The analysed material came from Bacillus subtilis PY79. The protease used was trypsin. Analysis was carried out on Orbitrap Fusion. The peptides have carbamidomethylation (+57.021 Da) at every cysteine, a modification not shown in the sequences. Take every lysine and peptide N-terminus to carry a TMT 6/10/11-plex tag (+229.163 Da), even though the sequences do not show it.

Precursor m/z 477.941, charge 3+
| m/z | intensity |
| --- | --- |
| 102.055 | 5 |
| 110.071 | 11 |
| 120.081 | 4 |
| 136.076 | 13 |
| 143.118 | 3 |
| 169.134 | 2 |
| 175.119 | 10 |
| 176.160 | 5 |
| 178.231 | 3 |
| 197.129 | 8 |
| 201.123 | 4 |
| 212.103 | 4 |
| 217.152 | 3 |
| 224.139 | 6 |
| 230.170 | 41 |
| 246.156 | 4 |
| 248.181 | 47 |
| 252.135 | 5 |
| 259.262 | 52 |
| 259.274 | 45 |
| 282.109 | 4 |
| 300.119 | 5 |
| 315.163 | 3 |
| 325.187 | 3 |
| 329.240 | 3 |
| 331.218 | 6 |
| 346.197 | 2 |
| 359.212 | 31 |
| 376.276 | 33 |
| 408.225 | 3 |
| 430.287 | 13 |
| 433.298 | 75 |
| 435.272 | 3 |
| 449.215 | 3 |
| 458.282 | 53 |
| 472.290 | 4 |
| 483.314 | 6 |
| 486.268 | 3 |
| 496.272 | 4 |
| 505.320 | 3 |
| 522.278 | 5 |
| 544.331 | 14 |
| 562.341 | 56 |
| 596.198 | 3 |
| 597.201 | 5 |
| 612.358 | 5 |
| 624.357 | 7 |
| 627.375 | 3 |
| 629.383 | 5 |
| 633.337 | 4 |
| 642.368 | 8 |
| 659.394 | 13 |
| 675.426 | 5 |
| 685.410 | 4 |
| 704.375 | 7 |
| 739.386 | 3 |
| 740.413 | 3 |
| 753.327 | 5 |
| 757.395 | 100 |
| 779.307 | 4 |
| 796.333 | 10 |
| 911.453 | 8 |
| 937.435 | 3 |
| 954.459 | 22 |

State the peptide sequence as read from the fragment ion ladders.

The uncharged mass of the precursor at m/z 477.941 (3+) is 1430.801 Da.

For the y series, read from the C-terminus and start from water plus a proton (19.018):
y1 376.276: +357.258 = K(+229.16)
y2 433.298: +57.022 = G
y3 562.341: +129.043 = E
y4 675.426: +113.085 = L/I
Beyond the last y ion, up to the whole peptide (MH+): 756.38 = an unread stretch

b series, N-terminal residue first, counted from a proton (1.007):
b1 359.212: +358.205 = E with the terminal +229.16
b2 458.282: +99.070 = V
b4 642.368: +184.086 = tentatively P + S, order unknown
b5 757.395: +115.027 = D

These steps get as far as EV[184.086 Da]DLEGK, leaving the gaps open. L stands for leucine or isoleucine, which have the same mass.

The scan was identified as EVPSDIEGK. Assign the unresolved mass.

184.086 = PS (calculated 184.085)
The peptide's calculated mass is 1430.802 Da.

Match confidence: 0.99
Matched peaks: 102.055 (Imm-E), 169.134 (VP-CO internal), 197.129 (VP internal), 217.152 (y2^2), 230.170 (whole tag), 282.109 (PSD-H2O internal), 300.119 (PSD internal), 331.218 (a1), 359.212 (b1), 376.276 (y1), 430.287 (a2), 433.298 (y2), 458.282 (b2), 544.331 (y3-H2O), 562.341 (y3), 624.357 (b4-H2O), 642.368 (b4), 675.426 (y4), 739.386 (b5-H2O), 757.395 (b5)